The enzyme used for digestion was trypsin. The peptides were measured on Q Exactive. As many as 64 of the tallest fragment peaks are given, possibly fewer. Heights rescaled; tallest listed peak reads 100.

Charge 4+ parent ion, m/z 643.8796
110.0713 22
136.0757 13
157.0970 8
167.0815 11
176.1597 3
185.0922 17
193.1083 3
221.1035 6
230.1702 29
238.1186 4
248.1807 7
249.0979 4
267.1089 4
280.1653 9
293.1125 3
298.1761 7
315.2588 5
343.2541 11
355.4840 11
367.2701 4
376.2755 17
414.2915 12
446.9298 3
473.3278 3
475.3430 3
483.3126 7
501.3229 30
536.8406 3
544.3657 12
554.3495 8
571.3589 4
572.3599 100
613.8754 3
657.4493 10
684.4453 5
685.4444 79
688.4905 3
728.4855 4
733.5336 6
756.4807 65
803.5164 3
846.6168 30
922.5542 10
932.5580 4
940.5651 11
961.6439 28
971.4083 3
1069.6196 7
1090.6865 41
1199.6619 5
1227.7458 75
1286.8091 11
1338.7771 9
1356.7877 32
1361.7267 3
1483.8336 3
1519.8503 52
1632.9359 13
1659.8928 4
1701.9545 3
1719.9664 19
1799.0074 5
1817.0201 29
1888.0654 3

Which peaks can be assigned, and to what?
y1 +K(tmt) 376.2755, y2 +K(tmt) 733.5336, y2^2 367.2701, y3 +I 846.6168, y4 +D 961.6439, y5 +E 1090.6865, y6 +H 1227.7458, y7 +E 1356.7877, y8 +Y 1519.8503, y9 +I 1632.9359, y10 +S 1719.9664, y11 +P 1817.0201, y12 +A 1888.0654, b1 +(tmt)-L 343.2541, b2 +A 414.2915, b3 +S 501.3229, b4 +A 572.3599, b5 +L 685.4444, b6 +A 756.4807, b8 +PS 940.5651, y5-H2O^2 536.8406, y7-H2O 1338.7771, y10-H2O 1701.9545, y11-H2O 1799.0074, b3-H2O 483.3126, b4-H2O 554.3495, b8-H2O 922.5542, a1 315.2588, a3 473.3278, a4 544.3657, a5 657.4493, a6 728.4855, internal PS-CO 157.0970, internal PS-H2O 167.0815, internal PS 185.0922, internal EH-H2O 249.0979, internal EH 267.1089, internal PSI-H2O 280.1653, internal YE 293.1125, internal PSI 298.1761, immonium H 110.0713, immonium Y 136.0757, whole tag 230.1702

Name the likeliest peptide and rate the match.
1. (tmt)-LASALAPSIYEHEDIK(tmt)K(tmt), probability 99%

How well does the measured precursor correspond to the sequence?
Theoretical m/z = 643.8793, thus error = +0.5 ppm.

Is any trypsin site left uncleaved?
Total missed: 1 (after K16).

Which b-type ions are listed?
b1, b2, b3, b4, b5, b6 and b8.

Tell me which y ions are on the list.
y1, y2, y3, y4, y5, y6, y7, y8, y9, y10, y11 and y12.